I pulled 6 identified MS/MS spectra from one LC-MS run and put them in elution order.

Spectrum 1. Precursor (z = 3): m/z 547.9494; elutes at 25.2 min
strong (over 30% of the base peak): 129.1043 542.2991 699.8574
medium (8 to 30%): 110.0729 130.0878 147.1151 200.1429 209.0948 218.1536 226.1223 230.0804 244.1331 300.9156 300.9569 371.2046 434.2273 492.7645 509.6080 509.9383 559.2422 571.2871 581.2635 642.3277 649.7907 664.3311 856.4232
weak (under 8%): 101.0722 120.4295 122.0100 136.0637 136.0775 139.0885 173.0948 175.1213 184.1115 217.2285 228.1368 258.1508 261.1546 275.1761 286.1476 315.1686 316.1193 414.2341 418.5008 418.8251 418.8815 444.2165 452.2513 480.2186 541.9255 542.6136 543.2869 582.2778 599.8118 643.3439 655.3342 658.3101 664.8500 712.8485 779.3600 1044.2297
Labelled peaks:
mz,ion
110.0729,imm H
129.1043,y1-H2O
130.0878,y1-NH3
147.1151,y1
200.1429,y2-H2O
218.1536,y2
226.1223,b2-H2O
244.1331,b2
286.1476,y5(2+)
315.1686,b3
316.1193,AED internal
371.2046,y7(2+)
434.2273,y4
444.2165,b4
492.7645,y9(2+)
509.6080,y14(3+)
509.9383,y14(3+) isotope
542.2991,y10(2+)
559.2422,b5
571.2871,y5
599.8118,y11(2+)
642.3277,y6
655.3342,y12-H2O(2+)
658.3101,b6
664.3311,y12(2+)
699.8574,y13(2+)
712.8485,b13(2+)
856.4232,y8
Ranking:
#1 DKAEDVKDVAHSEAK [0.99]

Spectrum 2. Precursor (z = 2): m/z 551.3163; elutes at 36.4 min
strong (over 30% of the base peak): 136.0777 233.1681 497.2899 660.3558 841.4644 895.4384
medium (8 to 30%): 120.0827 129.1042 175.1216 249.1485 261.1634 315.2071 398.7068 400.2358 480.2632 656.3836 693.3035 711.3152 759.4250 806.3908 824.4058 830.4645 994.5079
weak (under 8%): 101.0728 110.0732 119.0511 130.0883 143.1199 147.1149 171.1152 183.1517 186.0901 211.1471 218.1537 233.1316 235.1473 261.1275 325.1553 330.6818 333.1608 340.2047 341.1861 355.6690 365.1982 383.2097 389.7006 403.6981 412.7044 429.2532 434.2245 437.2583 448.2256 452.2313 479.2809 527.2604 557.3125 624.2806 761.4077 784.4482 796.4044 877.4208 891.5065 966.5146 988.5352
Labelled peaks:
mz,ion
101.0728,imm Q
120.0827,imm F
129.1042,y1-H2O
130.0883,y1-NH3
147.1149,y1
218.1537,y2
233.1681,a2
261.1634,b2
315.2071,y3
333.1608,FGQ internal
557.3125,y5
656.3836,y6
784.4482,y7
841.4644,y8
988.5352,y9
Ranking:
#1 LFGQVNQPAK [0.99]
Likely interfering peptide: AGVHSGDSIAVYPPQR, charge 3, m/z 551.96; its peaks: y1 175.1216, b4 365.1982, y3 400.2358, b5 452.2313, y4 497.2899, b7 624.2806, y5 660.3558, b8 711.3152, y6 759.4250, b9 824.4058, y7 830.4645, b10 895.4384, b11 994.5079

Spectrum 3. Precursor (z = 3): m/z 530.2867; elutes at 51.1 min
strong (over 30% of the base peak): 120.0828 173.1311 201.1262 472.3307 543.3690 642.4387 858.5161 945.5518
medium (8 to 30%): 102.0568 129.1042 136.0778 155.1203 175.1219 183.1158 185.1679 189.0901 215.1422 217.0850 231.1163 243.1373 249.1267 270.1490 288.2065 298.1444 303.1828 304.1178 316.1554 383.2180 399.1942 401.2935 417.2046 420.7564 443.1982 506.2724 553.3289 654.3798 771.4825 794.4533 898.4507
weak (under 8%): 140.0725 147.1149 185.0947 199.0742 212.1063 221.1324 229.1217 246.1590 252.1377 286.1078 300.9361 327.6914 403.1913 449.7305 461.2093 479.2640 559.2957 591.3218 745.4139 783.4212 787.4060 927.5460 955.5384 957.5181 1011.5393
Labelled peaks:
mz,ion
102.0568,imm E
120.0828,imm F
175.1219,y1
212.1063,b2-H2O
246.1590,y2
327.6914,y6(2+)
383.2180,y3
449.7305,y8(2+)
461.2093,b4-NH3
506.2724,y9(2+)
553.3289,y5
559.2957,b5-H2O
654.3798,y6
783.4212,y7
787.4060,b7-H2O
898.4507,y8
1011.5393,y9
Ranking:
#1 QTFTVIDETGIHAR at M+1 [0.90]
Likely interfering peptide: LSSEVAAILR, charge 2, m/z 529.82; its peaks: b2 201.1262, y2 288.2065, y3 401.2935, b4 417.2046, y4 472.3307, y5 543.3690, y6 642.4387, y7 771.4825, y8 858.5161, y9 945.5518

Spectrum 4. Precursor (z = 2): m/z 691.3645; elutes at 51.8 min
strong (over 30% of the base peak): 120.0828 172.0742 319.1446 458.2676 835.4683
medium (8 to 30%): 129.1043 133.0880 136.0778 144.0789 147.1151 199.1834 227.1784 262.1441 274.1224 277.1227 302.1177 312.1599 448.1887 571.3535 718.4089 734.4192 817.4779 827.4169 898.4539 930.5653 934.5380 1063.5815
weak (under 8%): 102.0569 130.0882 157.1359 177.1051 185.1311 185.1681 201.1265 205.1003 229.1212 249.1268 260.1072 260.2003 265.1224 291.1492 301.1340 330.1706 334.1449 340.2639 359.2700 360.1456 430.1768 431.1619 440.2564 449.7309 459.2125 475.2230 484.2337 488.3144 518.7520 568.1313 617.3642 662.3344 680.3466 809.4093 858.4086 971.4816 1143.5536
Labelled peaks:
mz,ion
102.0569,imm E
120.0828,imm F
129.1043,y1-H2O
130.0882,y1-NH3
136.0778,imm Y
144.0789,a2
147.1151,y1
172.0742,b2
177.1051,GF-CO internal
201.1265,VT internal
205.1003,GF internal
229.1212,EV internal
249.1268,FE-CO internal
262.1441,y2
265.1224,TY internal
277.1227,FE internal
291.1492,a3
301.1340,b3-H2O
302.1177,b3-NH3
312.1599,PVD internal
319.1446,b3
330.1706,EVT internal
334.1449,GFE internal
430.1768,b4-H2O
431.1619,b4-NH3
440.2564,y4-H2O
448.1887,b4
458.2676,y4
571.3535,y5
734.4192,y6
835.4683,y7
934.5380,y8
1063.5815,y9
Ranking:
#1 NGFEVTYLPVDK [0.99]

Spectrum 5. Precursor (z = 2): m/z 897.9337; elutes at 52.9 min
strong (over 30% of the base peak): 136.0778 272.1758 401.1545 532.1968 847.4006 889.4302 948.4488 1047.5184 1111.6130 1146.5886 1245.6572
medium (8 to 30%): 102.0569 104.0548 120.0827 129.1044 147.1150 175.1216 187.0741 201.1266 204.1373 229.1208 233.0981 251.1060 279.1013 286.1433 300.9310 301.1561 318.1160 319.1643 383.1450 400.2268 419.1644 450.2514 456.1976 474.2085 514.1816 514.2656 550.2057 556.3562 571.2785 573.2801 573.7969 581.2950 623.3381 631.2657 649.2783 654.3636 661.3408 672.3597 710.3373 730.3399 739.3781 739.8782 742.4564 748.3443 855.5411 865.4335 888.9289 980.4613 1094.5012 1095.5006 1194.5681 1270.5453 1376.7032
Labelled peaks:
mz,ion
102.0569,a1
104.0548,imm M
120.0827,imm F
175.1216,y1
187.0741,b2
201.1266,VT internal
233.0981,MT internal
318.1160,b3
401.1545,b4-H2O
419.1644,b4
450.2514,y4
532.1968,b5-H2O
550.2057,b5
573.7969,y10(2+)
581.2950,y5
623.3381,y11(2+)
631.2657,b6-H2O
649.2783,b6
710.3373,y6
730.3399,b7-H2O
739.3781,y13(2+)
739.8782,y13(2+) isotope
748.3443,b7
888.9289,precursor-H2O(2+)
889.4302,precursor-H2O(2+) isotope
1047.5184,y9
1146.5886,y10
1245.6572,y11
1376.7032,y12
Ranking:
#1 EGMTMVVVTHEMGFAR [0.99]

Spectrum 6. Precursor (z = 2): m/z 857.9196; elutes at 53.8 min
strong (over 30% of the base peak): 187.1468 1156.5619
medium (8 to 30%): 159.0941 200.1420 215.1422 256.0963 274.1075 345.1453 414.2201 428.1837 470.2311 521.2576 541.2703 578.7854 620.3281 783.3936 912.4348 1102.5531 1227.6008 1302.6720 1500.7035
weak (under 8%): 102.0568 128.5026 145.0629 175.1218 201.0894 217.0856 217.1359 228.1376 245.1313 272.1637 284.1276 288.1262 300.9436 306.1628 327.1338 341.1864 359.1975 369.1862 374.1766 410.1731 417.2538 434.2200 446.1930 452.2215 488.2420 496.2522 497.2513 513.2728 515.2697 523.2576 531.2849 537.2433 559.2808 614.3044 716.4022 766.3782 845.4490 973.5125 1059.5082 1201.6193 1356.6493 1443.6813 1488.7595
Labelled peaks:
mz,ion
102.0568,imm E
145.0629,GS internal
175.1218,y1
187.1468,a2
201.0894,EA internal
215.1422,b2
217.0856,SE internal
217.1359,PF-CO internal
245.1313,PF internal
256.0963,GSE-H2O internal
272.1637,b3
274.1075,GSE internal
306.1628,y2
341.1864,b4-H2O
345.1453,GSEA internal
359.1975,b4
374.1766,PFE internal
434.2200,y3
470.2311,b5-H2O
488.2420,b5
521.2576,y4
531.2849,a6
537.2433,PFEY internal
541.2703,b6-H2O
559.2808,b6
578.7854,y9(2+)
614.3044,y10(2+)
620.3281,y5
783.3936,y6
912.4348,y7
1059.5082,y8
1156.5619,y9
1227.6008,y10
1356.6493,y11
1443.6813,y12
1500.7035,y13
Ranking:
#1 TIGSEAPFEYVSQMR [0.99]
Likely interfering peptide: NLWTVEQEEAVIER, charge 2, m/z 858.44; its peaks: b2 228.1376, b3 414.2201, y3 417.2538, b4 515.2697, y6 716.4022, y7 845.4490, y8 973.5125, y9 1102.5531, y10 1201.6193, y11 1302.6720, y12 1488.7595

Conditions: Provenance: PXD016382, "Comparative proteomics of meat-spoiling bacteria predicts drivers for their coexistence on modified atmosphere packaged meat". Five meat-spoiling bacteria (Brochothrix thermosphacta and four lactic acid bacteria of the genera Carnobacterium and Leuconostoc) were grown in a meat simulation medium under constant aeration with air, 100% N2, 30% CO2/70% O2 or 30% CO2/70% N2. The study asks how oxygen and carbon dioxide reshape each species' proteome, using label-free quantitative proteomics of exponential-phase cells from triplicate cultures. Sample conditions: material: bacterial cells; medium: meat simulation medium; time: exponential growth phase. Digestion protease: trypsin. Acquisition: HCD on Q Exactive HF-X.